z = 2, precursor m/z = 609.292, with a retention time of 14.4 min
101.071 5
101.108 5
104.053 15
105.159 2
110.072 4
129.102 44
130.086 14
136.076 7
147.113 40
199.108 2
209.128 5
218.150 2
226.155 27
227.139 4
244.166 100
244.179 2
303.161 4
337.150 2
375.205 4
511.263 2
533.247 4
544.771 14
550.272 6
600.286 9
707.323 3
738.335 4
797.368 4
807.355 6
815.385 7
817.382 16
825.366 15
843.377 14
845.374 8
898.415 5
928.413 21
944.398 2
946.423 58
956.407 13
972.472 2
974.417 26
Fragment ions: 147.113 y1 +K | 244.166 y2 +P | 375.205 y3 +M | 707.323 y7 | 544.771 y10²⁺ +PQR | 511.263 b4 | 843.377 b8 | 974.417 b9 +M | 129.102 y1-H2O | 130.086 y1-NH3 | 226.155 y2-H2O | 227.139 y2-NH3 | 337.150 b3-H2O | 550.272 b5-H2O | 738.335 b7-H2O | 825.366 b8-H2O | 956.407 b9-H2O | 199.108 a2 | 815.385 a8 | 946.423 a9 | 600.286 parent-H2O²⁺ | 101.071 immonium Q | 101.108 immonium K | 104.053 immonium M
Call: EPQRGMGSMPK, probability 0.99
Theoretical neutral mass: 1216.5693 Da | Explained intensity: 82% | Precursor neutral mass: 1216.569 Da | Order not shown by the fragments: P2-R4, G5-S8

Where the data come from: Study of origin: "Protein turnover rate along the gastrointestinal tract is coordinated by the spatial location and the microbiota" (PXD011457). The sample material stems from Mus musculus. Conditions of this sample: treatment: germ-free. Cleaved with trypsin. Note that fragmentation was by HCD.